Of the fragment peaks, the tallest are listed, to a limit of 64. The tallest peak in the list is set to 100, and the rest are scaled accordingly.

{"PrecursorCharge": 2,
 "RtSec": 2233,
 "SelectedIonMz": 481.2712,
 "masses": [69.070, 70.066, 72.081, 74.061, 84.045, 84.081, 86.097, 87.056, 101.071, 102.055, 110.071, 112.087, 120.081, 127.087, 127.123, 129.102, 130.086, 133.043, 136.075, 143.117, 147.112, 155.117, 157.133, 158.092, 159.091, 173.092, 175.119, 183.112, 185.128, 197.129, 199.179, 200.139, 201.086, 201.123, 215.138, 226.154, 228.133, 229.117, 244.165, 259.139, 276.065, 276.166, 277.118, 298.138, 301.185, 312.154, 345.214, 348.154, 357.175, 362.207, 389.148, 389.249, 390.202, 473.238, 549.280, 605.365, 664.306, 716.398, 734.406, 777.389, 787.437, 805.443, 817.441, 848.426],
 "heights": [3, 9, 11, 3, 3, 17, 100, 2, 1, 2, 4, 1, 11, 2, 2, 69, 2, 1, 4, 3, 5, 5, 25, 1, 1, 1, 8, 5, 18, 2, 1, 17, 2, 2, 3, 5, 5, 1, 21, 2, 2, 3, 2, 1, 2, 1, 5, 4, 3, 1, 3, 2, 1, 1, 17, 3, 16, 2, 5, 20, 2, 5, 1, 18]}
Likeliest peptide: [Carbamidomethyl]-VAEFLTPK
Estimated probability: 0.75
Neutral mass: 960.528 Da
Annotated peaks: 147.112 -> y1, 244.165 -> y2, 345.214 -> y3, 605.365 -> y5, 734.406 -> y6, 805.443 -> y7, 228.133 -> b2, 357.175 -> b3, 130.086 -> y1-17, 226.154 -> y2-18, 716.398 -> y6-18, 787.437 -> y7-18, 129.102 -> a1, 200.139 -> a2, 173.092 -> int(AE-28), 197.129 -> int(LT-18), 201.086 -> int(AE), 215.138 -> int(LT), 277.118 -> int(EF), 348.154 -> int(AEF), 362.207 -> int(FLT), 390.202 -> int(EFL), 70.066 -> P immonium, 72.081 -> V immonium, 74.061 -> T immonium, 84.045 -> E-18 immonium, 84.081 -> K-17 immonium, 86.097 -> L/I immonium, 102.055 -> E immonium, 120.081 -> F immonium

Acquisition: The sample was prepared from Phaeodactylum tricornutum. The digestion used trypsin. Instrument: Q Exactive Plus.